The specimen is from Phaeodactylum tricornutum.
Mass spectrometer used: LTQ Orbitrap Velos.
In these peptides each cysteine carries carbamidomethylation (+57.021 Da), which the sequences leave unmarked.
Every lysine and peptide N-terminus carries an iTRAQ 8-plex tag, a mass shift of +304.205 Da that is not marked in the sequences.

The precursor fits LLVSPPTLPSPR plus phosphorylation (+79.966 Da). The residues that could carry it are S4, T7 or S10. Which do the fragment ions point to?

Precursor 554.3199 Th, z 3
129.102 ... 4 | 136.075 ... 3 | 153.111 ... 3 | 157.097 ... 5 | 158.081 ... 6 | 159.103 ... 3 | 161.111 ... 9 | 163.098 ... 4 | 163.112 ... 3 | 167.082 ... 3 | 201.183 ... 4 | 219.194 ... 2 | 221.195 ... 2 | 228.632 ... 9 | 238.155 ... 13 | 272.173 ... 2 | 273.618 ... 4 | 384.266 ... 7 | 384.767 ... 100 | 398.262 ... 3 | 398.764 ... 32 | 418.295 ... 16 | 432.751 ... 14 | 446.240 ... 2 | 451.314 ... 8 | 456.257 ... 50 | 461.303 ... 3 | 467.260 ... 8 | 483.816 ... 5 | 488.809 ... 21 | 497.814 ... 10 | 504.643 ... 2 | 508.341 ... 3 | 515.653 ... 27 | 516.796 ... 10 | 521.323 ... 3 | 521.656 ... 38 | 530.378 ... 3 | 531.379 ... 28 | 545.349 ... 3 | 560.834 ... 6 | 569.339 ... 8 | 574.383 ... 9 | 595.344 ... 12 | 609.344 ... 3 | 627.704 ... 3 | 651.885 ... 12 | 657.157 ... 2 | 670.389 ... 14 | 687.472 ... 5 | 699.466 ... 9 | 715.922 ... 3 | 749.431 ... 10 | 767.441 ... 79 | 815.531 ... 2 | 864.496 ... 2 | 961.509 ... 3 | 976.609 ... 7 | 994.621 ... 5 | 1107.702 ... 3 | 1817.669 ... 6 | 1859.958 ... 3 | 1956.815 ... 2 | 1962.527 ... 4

Modification site S4, peptide LLVS(ph)PPTLPSPR. Take y8++ at 432.751, y6 at 670.389 and y7 at 767.441: this evidence fits S4 and not T7. Looking at y8++ at 432.751, y4 at 456.257 and y7 at 767.441, the match is with S4, not with S10.

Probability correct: 0.99
Peak annotations: 228.632 (y4++), 272.173 (y2), 418.295 (b1), 432.751 (y8++), 456.257 (y4), 467.260 (y9-H3PO4++), 516.796 (y10-H3PO4++), 521.656 (parent-H3PO4+++), 531.379 (b2), 569.339 (y5), 670.389 (y6), 699.466 (b4-H3PO4), 749.431 (y7-H2O), 767.441 (y7), 864.496 (y8), 994.621 (b7-H3PO4), 1107.702 (b8-H3PO4)